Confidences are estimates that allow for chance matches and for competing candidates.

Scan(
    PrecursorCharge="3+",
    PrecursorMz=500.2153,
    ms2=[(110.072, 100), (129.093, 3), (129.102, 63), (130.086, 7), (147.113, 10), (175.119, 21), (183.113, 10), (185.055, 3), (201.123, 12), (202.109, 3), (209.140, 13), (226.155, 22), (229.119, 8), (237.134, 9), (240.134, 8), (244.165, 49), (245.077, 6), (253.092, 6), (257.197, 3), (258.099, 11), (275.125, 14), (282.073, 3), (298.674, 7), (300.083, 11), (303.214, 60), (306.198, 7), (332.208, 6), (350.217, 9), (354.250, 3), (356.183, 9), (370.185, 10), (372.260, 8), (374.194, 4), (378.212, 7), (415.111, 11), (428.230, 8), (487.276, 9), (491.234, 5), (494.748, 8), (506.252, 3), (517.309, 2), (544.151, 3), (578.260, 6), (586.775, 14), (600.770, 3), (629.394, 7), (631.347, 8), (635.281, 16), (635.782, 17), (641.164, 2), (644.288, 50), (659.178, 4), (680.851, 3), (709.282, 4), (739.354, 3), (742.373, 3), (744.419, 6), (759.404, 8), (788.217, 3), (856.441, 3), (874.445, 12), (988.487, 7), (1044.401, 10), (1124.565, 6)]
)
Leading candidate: LDS[Phospho]DDEDEKKPK
Certainty: 99%
Could also be: none in contention
Modified residues: phosphorylation on S3; Elemental formula: C58H96N15O29P; Calculated mass: 1497.6236 Da; Precursor mass error: +0.3 ppm; Bond coverage: 7 of 11; Measured neutral mass: 1497.624 Da; Residues whose order the peaks leave open: L1-D2, S3-D4, D5-E6, E8-K9
Identified fragments:
| m/z | ion |
|---|---|
| 129.102 | y1-H2O |
| 130.086 | y1-NH3 |
| 147.113 | y1 |
| 201.123 | a2 |
| 226.155 | y2-H2O |
| 229.119 | b2 |
| 244.165 | y2 |
| 306.198 | y5-H2O++ |
| 354.250 | y3-H2O |
| 372.260 | y3 |
| 428.230 | y7-H2O++ |
| 494.748 | y8++ |
| 586.775 | y10-H3PO4++ |
| 629.394 | y5 |
| 635.782 | y10++ |
| 644.288 | y11-H3PO4++ |
| 744.419 | y6 |
| 856.441 | y7-NH3 |
| 988.487 | y8 |

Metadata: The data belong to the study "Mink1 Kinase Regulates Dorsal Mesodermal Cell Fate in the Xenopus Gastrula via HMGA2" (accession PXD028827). Source species: Xenopus tropicalis. Experimental condition: material: whole embryo lysate, soluble fraction; genotype: wild type; treatment: uninjected control; time: stage 10. Spectra were acquired on LTQ Orbitrap Elite.